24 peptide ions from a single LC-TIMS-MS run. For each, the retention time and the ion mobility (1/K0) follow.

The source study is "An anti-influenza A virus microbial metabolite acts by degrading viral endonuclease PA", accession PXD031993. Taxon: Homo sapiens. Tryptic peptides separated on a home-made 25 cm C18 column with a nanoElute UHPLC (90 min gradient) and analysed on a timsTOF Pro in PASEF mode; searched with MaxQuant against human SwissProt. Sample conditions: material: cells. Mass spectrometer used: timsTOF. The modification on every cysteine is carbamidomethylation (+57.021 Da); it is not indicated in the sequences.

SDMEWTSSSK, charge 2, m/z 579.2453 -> 1/K0 0.883, RT 19.9 min
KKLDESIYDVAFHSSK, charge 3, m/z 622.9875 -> 1/K0 0.927, RT 36.8 min
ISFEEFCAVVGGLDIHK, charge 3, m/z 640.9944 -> 1/K0 0.944, RT 80.0 min
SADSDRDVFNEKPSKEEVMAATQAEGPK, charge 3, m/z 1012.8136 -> 1/K0 1.072, RT 33.6 min
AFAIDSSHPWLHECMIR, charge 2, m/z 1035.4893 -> 1/K0 1.235, RT 53.6 min
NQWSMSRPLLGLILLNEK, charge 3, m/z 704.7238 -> 1/K0 0.972, RT 82.7 min
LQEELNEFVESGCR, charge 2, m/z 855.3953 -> 1/K0 1.082, RT 48.5 min
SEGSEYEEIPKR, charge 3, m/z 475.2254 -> 1/K0 0.788, RT 16.3 min
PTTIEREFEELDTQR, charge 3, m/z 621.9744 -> 1/K0 0.855, RT 51.2 min
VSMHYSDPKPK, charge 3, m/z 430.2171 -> 1/K0 0.770, RT 9.0 min
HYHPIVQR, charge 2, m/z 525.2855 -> 1/K0 0.887, RT 7.6 min
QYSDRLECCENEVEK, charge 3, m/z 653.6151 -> 1/K0 0.852, RT 20.7 min
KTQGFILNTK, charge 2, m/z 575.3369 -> 1/K0 0.921, RT 24.0 min
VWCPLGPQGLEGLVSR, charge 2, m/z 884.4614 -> 1/K0 1.107, RT 79.1 min
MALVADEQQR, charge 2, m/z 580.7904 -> 1/K0 0.887, RT 22.7 min
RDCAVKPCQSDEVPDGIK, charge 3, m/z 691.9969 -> 1/K0 0.940, RT 19.1 min
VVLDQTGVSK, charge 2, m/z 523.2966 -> 1/K0 0.855, RT 19.7 min
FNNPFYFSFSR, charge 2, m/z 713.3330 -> 1/K0 0.992, RT 76.6 min
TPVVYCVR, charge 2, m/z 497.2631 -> 1/K0 0.855, RT 26.7 min
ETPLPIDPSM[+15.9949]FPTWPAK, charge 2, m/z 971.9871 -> 1/K0 1.179, RT 79.6 min
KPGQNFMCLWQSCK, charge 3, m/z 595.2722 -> 1/K0 0.819, RT 51.0 min
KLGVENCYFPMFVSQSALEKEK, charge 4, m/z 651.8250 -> 1/K0 0.919, RT 63.2 min
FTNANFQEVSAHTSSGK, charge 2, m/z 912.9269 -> 1/K0 1.158, RT 25.3 min
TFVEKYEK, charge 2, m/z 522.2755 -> 1/K0 0.905, RT 13.8 min